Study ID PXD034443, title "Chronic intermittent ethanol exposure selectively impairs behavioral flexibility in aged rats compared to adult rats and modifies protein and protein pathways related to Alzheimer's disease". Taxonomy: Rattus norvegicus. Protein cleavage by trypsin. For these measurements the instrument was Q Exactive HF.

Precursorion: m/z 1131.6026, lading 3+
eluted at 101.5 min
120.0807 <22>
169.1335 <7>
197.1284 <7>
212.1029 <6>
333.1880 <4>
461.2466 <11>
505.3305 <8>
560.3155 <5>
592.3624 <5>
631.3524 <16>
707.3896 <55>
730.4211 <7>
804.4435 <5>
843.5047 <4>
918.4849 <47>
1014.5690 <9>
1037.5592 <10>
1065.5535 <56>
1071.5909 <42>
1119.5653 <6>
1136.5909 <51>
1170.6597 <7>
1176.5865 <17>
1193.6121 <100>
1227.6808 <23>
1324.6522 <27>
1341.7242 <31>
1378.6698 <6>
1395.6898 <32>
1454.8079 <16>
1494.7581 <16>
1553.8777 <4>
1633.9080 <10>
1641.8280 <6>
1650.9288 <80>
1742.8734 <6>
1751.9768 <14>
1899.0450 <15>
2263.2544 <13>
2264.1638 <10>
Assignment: (+304.21)-TVSDPNFAGMAVFTPVINGVGGNLVAVQASR (99%)
Modifications: a TMTpro tag on the N-terminus; Formula: C144[13C]7H243N39[15N]2O45S; Theoretical neutral mass: 3391.7883 Da; Share of listed intensity explained: 97%; Bonds covered: 26 of 30; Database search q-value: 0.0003; From protein: Solute carrier family 41 member (Slc41a1, A0ABK0LGX5); Protein positions: 341-371; Organism: Rattus norvegicus
Peak assignments:
120.0807 <22> [immonium F]
169.1335 <7> [internal PV-CO]
197.1284 <7> [internal PV]
212.1029 <6> [internal PN]
333.1880 <4> [y3+]
461.2466 <11> [y4+]
505.3305 <8> [b2+]
560.3155 <5> [y5+]
592.3624 <5> [b3+]
631.3524 <16> [y6+]
707.3896 <55> [b4+]
730.4211 <7> [y7+]
804.4435 <5> [b5+]
843.5047 <4> [y8+]
918.4849 <47> [b6+]
1014.5690 <9> [y10+]
1037.5592 <10> [a7+]
1065.5535 <56> [b7+]
1071.5909 <42> [y11+]
1119.5653 <6> [b8-NH3+]
1136.5909 <51> [b8+]
1170.6597 <7> [y12+]
1176.5865 <17> [b9-NH3+]
1193.6121 <100> [b9+]
1227.6808 <23> [y13+]
1324.6522 <27> [b10+]
1341.7242 <31> [y14+]
1378.6698 <6> [b11-NH3+]
1395.6898 <32> [b11+]
1454.8079 <16> [y15+]
1494.7581 <16> [b12+]
1553.8777 <4> [y16+]
1633.9080 <10> [y17-NH3+]
1641.8280 <6> [b13+]
1650.9288 <80> [y17+]
1742.8734 <6> [b14+]
1751.9768 <14> [y18+]
1899.0450 <15> [y19+]
2263.2544 <13> [?]
2264.1638 <10> [?]